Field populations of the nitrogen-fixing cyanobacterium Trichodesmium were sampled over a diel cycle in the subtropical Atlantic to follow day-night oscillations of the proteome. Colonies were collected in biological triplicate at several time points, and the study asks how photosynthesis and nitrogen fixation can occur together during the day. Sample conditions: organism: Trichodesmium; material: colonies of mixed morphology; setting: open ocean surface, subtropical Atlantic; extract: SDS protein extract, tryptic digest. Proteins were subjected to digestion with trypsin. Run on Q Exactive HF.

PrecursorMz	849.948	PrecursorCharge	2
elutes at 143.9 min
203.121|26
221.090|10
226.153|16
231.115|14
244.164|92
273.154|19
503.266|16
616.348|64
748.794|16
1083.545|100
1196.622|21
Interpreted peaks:
203.121 a2
226.153 y2-H2O
231.115 b2
244.164 y2
273.154 internal-SGK
503.266 b5
616.348 b6
1083.545 y10
1196.622 y11
Shortlist:
#1 MVSGKLPEGWADALPK | 0.90
Intensity explained: 94%
Backbone bonds with an ion: 4 of 15
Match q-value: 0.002